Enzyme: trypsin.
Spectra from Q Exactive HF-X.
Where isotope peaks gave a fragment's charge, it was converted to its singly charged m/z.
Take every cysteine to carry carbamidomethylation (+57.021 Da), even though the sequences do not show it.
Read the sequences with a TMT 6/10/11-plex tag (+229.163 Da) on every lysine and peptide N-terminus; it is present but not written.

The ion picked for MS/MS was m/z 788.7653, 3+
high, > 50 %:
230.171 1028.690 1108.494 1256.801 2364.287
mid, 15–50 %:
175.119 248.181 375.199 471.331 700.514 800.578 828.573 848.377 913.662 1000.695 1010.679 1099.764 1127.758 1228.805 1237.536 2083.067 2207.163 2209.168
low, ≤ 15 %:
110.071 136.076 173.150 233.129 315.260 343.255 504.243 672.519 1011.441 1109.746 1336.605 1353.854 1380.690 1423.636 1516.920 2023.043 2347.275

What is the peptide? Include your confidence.
LKQLSVEPYSQEEAER
Reliability: 99%

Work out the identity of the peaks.
* 1028.690 = b5
* 1256.801 = b7
* 2364.287 = precursor
* 1108.494 = y9
* 230.171 = cleaved tag
* 828.573 = b3
* 175.119 = y1
* 1127.758 = b6
* 1099.764 = a6
* 1000.695 = a5
* 471.331 = b4++
* 848.377 = y7
* 1228.805 = a7
* 800.578 = a3
* 700.514 = b2
* 375.199 = y3
* 1010.679 = b5-H2O
* 1237.536 = y10
* 1353.854 = b8
* 1423.636 = y12
* 1011.441 = y8
* 504.243 = y4
* 343.255 = b1
* 136.076 = imm. Y
* 1516.920 = b9
* 1336.605 = y11
* 315.260 = a1
* 672.519 = a2
* 1109.746 = b6-H2O

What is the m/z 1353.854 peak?
The signal at m/z 1353.854 is annotated b8: the first 8 residues (LKQLSVEP), charge 1+.

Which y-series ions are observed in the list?
y1, y3, y4, y7, y8, y9, y10, y11 and y12.